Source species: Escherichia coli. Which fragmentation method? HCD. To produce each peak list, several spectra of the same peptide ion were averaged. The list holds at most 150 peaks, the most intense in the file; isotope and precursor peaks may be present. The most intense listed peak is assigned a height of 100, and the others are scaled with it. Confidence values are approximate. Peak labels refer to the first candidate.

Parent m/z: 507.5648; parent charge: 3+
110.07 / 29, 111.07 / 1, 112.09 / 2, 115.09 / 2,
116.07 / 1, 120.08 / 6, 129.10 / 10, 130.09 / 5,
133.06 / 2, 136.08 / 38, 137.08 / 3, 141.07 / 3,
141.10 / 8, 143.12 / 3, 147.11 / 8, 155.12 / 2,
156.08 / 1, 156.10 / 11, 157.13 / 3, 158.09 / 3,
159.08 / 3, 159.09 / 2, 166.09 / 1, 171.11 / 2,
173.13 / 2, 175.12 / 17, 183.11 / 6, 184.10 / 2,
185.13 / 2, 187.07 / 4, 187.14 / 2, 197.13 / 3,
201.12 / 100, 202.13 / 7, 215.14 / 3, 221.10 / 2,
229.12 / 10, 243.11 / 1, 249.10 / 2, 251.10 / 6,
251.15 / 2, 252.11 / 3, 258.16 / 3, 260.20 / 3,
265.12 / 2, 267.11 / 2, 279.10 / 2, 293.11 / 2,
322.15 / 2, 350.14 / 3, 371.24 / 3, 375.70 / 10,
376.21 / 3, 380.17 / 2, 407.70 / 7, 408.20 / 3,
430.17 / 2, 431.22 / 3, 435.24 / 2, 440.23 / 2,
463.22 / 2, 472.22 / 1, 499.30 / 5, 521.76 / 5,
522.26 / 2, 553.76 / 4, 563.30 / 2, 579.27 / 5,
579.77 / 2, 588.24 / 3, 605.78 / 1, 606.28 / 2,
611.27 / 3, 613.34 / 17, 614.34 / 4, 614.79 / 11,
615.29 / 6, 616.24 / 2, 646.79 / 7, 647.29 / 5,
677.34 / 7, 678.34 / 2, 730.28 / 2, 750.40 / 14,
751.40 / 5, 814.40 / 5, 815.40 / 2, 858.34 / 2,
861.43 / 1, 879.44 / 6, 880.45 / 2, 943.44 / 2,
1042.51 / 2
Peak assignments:
110.07 immonium H
111.07 immonium H 13C
112.09 immonium R-NH3
136.08 immonium Y
137.08 immonium Y 13C
157.13 int IA-CO
158.09 y(1)-NH3
159.08 int AD-CO
175.12 y(1)
185.13 int IA
187.07 int AD
201.12 a(2)
202.13 a(2) 13C
229.12 b(2)
243.11 int NQ
249.10 int EH-H2O
251.10 int DY-CO
252.11 int HN
258.16 y(2)-CH4SO
265.12 int YE-CO
267.11 int EH
279.10 int DY
293.11 int YE
322.15 y(2)
350.14 int ADY
371.24 y(3)-CH4SO
375.70 y(6)-CH4SO^2
376.21 y(6)-CH4SO^2 13C
380.17 int HNQ
407.70 y(6)^2
408.20 y(6)^2 13C
430.17 int YEH
435.24 y(3)
440.23 y(7)-CH4SO^2
463.22 y(7)-H2O^2
472.22 y(7)^2
499.30 y(4)-CH4SO
521.76 y(8)-CH4SO^2
522.26 y(8)-CH4SO^2 13C
553.76 y(8)^2
563.30 y(4)
579.27 y(9)-CH4SO^2
579.77 y(9)-CH4SO^2 13C
611.27 y(9)^2
613.34 y(5)-CH4SO
614.34 y(5)-CH4SO 13C
614.79 y(10)-CH4SO^2
615.29 y(10)-CH4SO^2 13C
646.79 y(10)^2
647.29 y(10)^2 13C
677.34 y(5)
678.34 y(5) 13C
750.40 y(6)-CH4SO
751.40 y(6)-CH4SO 13C
814.40 y(6)
815.40 y(6) 13C
879.44 y(7)-CH4SO
880.45 y(7)-CH4SO 13C
943.44 y(7)
1042.51 y(8)-CH4SO
Top candidate: DIADYEHNQLM[Oxidation]R
Est. probability: 99%
Calculated mass: 1519.6725 Da | Share of listed intensity explained: 79% | Bond coverage: 10 of 11 | From protein: Phosphoenolpyruvate carboxylase (ppc, P00864) | Residues: 165-176 | Protein's organism: Escherichia coli